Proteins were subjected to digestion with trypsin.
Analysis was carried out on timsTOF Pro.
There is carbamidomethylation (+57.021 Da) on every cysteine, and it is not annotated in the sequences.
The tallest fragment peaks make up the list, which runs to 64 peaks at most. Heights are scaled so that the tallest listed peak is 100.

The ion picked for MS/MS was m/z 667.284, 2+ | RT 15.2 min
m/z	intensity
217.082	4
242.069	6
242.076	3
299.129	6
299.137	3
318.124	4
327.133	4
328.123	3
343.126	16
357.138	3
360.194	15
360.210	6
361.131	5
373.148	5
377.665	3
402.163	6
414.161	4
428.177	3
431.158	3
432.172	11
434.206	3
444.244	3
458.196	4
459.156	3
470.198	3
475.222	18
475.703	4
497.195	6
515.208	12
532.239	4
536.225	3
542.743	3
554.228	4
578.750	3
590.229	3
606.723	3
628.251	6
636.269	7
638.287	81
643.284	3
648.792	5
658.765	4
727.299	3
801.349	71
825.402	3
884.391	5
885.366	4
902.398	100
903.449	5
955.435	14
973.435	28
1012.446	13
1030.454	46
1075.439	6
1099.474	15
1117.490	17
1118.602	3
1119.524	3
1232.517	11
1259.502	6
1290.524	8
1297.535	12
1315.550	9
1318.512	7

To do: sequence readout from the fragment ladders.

Precursor m/z = 667.284, charge = 2+, neutral mass = 1332.553 Da.

The y series is read from the C-terminus and starts from water plus a proton (19.018):
y 360.194: +341.176 = an unresolved gap
y 475.222: +115.028 = D
y 638.287: +163.065 = Y
y 801.349: +163.062 = Y
y 902.398: +101.049 = T
y 973.435: +71.037 = A
y 1030.454: +57.019 = G
y 1117.490: +87.036 = S
y 1232.517: +115.027 = D
From the last y ion to the whole peptide (MH+): 101.04 = T

We read the b series from the N-terminus, starting from a proton (1.007):
b2 217.082: +216.075 = a gap (could be D + T, or E + S, in either order)
b4 361.131: +144.049 = a gap (could be G + S, in either order)
b5 432.172: +71.041 = A

Combined: TDSGATYYD[gap 341.176]. These steps give only the mass of each gap.

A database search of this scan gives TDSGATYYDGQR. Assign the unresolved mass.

341.176 = GQR (calculated 341.181)
Peptide mass: 1332.558 Da (calculated).

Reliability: 0.99
Peak assignments: 217.082: b2; 299.137: internal YY-CO; 327.133: internal YY; 343.126: b4-H2O; 360.194: y3; 361.131: b4; 414.161: b5-H2O; 428.177: internal TYY; 432.172: b5; 458.196: y4-NH3; 475.222: y4; 515.208: b6-H2O; 638.287: y5; 658.765: prec-NH3^2; 801.349: y6; 884.391: y7-H2O; 885.366: y7-NH3; 902.398: y7; 955.435: y8-H2O; 973.435: y8; 1012.446: y9-H2O; 1030.454: y9; 1099.474: y10-H2O; 1117.490: y10; 1232.517: y11